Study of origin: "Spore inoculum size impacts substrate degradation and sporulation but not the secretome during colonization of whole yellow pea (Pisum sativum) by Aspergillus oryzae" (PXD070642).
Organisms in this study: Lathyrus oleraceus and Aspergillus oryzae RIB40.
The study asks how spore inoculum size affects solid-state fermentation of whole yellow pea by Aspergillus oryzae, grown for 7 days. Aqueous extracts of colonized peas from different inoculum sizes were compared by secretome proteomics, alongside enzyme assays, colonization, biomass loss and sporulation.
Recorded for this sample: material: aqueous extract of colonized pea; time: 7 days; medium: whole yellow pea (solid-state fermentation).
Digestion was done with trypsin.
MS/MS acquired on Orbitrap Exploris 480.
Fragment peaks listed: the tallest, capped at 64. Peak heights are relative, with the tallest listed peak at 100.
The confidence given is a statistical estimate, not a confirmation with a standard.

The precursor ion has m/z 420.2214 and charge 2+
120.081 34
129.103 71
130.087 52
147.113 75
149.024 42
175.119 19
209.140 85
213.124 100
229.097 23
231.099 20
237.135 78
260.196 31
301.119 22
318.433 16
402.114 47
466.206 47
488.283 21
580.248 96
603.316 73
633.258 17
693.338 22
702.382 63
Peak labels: 129.103 y1-H2O, 130.087 y1-NH3, 147.113 y1, 209.140 a2, 237.135 b2, 260.196 y2, 466.206 b4, 488.283 y4, 580.248 b5, 603.316 y5, 693.338 b6, 702.382 y6
Best hit: HVDNNLK - 99%
Mods: none; Chemical formula: C35H58N12O12; Mass error: -1.7 ppm; From protein: DNA, SC001 (AO090001000291, Q2UNN7); Position in protein: 240-246; Measured neutral mass: 838.428 Da; Termini: one end was not made by the enzyme; Residues the ladder does not order: none